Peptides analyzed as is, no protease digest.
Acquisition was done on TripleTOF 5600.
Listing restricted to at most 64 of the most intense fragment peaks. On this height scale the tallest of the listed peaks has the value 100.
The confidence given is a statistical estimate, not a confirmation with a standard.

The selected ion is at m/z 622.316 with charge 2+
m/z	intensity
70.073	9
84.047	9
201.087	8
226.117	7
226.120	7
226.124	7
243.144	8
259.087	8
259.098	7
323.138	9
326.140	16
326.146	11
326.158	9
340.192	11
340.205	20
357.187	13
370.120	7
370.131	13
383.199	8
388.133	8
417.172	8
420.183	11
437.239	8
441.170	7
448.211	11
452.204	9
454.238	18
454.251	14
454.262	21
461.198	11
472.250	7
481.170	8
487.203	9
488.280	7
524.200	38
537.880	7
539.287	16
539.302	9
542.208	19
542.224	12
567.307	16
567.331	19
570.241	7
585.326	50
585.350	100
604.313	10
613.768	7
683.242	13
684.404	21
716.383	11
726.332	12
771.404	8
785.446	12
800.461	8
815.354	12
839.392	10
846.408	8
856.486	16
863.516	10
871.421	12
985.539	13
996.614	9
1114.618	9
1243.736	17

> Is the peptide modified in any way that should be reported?
No, nothing to report.

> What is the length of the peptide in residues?
A total of 11 residues.

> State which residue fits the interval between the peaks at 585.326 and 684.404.
With a residue mass of 99.068, valine (V) matches the gap of 99.078.

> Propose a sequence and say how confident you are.
EEEATVPNNKI (confident, 99%)

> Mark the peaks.
- b2, 259.087
- b3-H2O, 370.120
- b3, 388.133
- y4, 488.280
- b5-H2O, 542.208
- y5, 585.326
- y6, 684.404
- y7, 785.446
- y8, 856.486
- y9, 985.539

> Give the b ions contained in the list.
b2 and b3.

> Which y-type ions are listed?
y4, y5, y6, y7, y8 and y9.

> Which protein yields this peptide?
L-lactate dehydrogenase B chain (LDHB, P07195), residues 14 to 24.

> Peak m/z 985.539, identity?
mz=985.539; ion=y9; description=the last 9 residues (EATVPNNKI), charge 1+